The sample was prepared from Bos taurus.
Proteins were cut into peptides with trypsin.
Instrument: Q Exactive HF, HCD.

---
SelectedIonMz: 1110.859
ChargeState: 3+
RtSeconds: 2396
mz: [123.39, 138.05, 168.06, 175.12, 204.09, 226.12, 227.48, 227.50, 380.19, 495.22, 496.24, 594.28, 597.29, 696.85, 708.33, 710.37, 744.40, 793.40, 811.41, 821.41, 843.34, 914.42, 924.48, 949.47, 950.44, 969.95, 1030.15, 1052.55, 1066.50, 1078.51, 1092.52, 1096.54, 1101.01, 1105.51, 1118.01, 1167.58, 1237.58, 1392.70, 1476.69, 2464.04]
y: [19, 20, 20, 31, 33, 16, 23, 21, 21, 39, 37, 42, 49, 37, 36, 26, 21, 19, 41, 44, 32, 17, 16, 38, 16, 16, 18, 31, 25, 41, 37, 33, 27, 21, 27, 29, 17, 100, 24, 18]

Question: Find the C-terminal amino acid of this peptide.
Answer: Lysine (K)

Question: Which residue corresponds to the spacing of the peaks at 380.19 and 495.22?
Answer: The spacing of 115.03 matches aspartate (D), whose residue mass is 115.03.

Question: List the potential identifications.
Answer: LEHDVNIQFPDKDDGSQPQDQITITGYEK 0.99

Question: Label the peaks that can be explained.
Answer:
m/z 1392.70: y12
m/z 597.29: y5
m/z 821.41: b7
m/z 594.28: b5
m/z 811.41: y7
m/z 495.22: b4
m/z 949.47: b8
m/z 496.24: y4
m/z 696.85: y12^2
m/z 708.33: b6
m/z 1096.54: b9
m/z 1052.55: y9
m/z 1167.58: y10
m/z 1118.01: y20^2
m/z 710.37: y6
m/z 380.19: b3
m/z 793.40: y7-18
m/z 1030.15: y27^3
m/z 969.95: b17^2
m/z 226.12: internal QP